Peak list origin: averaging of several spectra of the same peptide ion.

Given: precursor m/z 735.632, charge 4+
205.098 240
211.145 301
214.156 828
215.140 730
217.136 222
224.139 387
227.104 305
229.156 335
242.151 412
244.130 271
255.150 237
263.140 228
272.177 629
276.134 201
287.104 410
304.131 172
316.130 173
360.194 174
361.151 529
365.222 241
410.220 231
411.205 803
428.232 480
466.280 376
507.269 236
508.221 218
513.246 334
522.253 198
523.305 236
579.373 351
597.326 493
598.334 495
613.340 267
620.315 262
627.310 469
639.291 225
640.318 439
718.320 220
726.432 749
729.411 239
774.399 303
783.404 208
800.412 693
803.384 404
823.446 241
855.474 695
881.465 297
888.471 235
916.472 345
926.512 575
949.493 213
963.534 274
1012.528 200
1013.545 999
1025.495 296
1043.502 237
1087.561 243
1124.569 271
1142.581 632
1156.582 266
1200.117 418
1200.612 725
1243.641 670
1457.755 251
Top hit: RWPAEYLPGIFN[Deamidated]ASLVDEVLDIHQR - toss-up, 60%
Fragment assignments:
205.098 240 ?
211.145 301 ?
214.156 828 ?
215.140 730 ?
217.136 222 ?
224.139 387 ?
227.104 305 ?
229.156 335 ?
242.151 412 ?
244.130 271 ?
255.150 237 ?
263.140 228 ?
272.177 629 ?
276.134 201 ?
287.104 410 ?
304.131 172 ?
316.130 173 ?
360.194 174 ?
361.151 529 ?
365.222 241 ?
410.220 231 ?
411.205 803 ?
428.232 480 ?
466.280 376 ?
507.269 236 b8^2
508.221 218 ?
513.246 334 ?
522.253 198 ?
523.305 236 ?
579.373 351 ?
597.326 493 ?
598.334 495 ?
613.340 267 ?
620.315 262 ?
627.310 469 ?
639.291 225 ?
640.318 439 b5
718.320 220 ?
726.432 749 ?
729.411 239 ?
774.399 303 ?
783.404 208 ?
800.412 693 ?
803.384 404 b6
823.446 241 ?
855.474 695 ?
881.465 297 ?
888.471 235 a7
916.472 345 b7
926.512 575 ?
949.493 213 ?
963.534 274 ?
1012.528 200 y18^2
1013.545 999 ?
1025.495 296 ?
1043.502 237 ?
1087.561 243 ?
1124.569 271 y9
1142.581 632 ?
1156.582 266 ?
1200.117 418 ?
1200.612 725 ?
1243.641 670 ?
1457.755 251 ?

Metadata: The sample analysed here came from Escherichia coli. MS2 fragmentation method: HCD.